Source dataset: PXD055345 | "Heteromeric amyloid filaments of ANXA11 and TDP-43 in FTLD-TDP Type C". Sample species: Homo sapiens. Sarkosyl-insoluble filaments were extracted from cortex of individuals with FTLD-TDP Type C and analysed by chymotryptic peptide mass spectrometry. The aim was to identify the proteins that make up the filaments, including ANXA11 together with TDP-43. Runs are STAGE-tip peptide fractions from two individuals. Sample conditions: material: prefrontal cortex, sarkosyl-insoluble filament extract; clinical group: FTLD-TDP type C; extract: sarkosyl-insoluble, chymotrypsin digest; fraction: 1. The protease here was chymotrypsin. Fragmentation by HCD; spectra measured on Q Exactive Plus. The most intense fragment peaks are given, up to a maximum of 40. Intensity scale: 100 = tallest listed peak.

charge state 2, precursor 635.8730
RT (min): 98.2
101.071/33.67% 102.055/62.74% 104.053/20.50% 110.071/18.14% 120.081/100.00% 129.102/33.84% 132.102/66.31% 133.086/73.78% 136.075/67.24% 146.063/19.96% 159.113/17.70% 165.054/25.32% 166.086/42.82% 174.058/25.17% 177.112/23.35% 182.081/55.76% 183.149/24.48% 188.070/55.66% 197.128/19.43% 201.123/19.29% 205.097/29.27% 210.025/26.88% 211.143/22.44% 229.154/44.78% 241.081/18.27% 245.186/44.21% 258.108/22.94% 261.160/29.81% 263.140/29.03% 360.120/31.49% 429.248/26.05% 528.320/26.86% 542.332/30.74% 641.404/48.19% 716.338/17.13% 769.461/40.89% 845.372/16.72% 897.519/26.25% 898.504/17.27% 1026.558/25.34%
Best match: LPIFAVQQELL (prob. 99%)
Modified residues: none
Precursor mass error: -1.4 ppm
Intensity explained: 42%
Bond coverage: 7 of 10
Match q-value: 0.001
Measured neutral mass: 1269.731 Da
Order taken from the database: L1-P2, I3-A5
Marked peaks:
- 132.102: y1+
- 245.186: y2+
- 211.143: b2+
- 542.332: b5+
- 641.404: b6+
- 769.461: b7+
- 897.519: b8+
- 1026.558: b9+
- 183.149: a2+
- 429.248: internal PIFA
- 528.320: internal PIFAV
- 101.071: imm Q
- 102.055: imm E
- 120.081: imm F